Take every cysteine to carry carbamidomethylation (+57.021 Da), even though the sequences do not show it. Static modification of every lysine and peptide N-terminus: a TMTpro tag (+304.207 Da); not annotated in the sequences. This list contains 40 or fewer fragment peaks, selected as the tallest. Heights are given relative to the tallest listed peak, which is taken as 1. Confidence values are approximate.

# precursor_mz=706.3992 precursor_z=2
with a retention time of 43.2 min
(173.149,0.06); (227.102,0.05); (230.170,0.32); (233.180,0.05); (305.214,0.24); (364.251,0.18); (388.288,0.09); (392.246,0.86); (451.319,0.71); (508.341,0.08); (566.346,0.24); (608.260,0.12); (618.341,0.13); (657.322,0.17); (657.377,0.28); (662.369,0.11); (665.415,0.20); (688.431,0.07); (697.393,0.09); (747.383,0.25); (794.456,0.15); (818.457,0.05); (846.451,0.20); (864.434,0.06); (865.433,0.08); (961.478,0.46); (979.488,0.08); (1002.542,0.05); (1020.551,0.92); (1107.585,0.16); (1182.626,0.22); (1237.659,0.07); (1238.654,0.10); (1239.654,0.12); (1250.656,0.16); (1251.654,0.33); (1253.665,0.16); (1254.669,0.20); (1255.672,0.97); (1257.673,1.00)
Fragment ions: 451.319 y1 +K | 566.346 y2 +D | 665.415 y3 +V | 794.456 y4 +E | 1020.551 y6 +PE | 392.246 b1 +S | 618.341 b3 +PE | 747.383 b4 +E | 846.451 b5 +V | 961.478 b6 +D | 1002.542 y6-H2O | 364.251 a1 | 818.457 a5 | 697.393 prec-H2O^2+ | 227.102 int(PE) | 305.214 cleaved tag
Proposed peptides:
* SPEEVDK, probability 99%
Calculated monoisotopic mass: 1410.7852 Da | Precursor mass error: -0.9 ppm | Share of listed intensity explained: 49% | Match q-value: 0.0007 | Protein match: Nestin (NES, P48681) | Location: 905-911 | Residues whose order the peaks leave open: P2-E3

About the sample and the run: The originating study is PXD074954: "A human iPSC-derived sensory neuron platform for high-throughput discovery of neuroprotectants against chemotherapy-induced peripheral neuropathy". Source organism: Homo sapiens. The protein sample was treated with trypsin for digestion. Fragment spectra were generated by HCD and measured on Orbitrap Ascend.